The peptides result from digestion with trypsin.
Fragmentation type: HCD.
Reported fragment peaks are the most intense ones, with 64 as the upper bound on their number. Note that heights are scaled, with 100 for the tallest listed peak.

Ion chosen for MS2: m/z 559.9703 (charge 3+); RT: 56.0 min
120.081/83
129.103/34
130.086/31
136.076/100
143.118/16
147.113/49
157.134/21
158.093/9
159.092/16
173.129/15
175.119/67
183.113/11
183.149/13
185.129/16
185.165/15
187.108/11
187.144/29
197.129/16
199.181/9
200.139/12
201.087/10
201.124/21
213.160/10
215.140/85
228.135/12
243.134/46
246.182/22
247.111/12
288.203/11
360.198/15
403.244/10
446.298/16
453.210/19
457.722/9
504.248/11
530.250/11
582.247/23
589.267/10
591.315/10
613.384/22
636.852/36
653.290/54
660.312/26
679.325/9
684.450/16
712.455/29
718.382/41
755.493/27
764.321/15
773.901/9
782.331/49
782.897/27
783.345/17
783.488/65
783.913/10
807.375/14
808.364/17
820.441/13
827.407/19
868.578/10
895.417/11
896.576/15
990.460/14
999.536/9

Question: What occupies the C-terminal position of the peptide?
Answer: Arginine, R.

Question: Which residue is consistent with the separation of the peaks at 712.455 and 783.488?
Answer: The residue mass of alanine (A) is 71.037, which matches the gap of 71.033.

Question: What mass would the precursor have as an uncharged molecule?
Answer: 1676.889 Da, found by subtracting 1.00728 from the m/z and multiplying the difference by 3.

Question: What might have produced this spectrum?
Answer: VFRPLVAIEAEYDR - very high

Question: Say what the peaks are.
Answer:
y1 +R: 175.119
y3 +YD: 453.210
y4 +E: 582.247
y5 +A: 653.290
y6 +E: 782.331
y7 +I: 895.417
b3 +VFR: 403.244
b5 +PL: 613.384
b6 +V: 712.455
b7 +A: 783.488
b8 +I: 896.576
y1-NH3: 158.093
y6-H2O: 764.321
a7: 755.493
a8: 868.578
imm(F): 120.081
imm(Y): 136.076

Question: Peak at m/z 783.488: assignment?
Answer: m/z 783.488 is b7: the first 7 residues (VFRPLVA), charge 1+.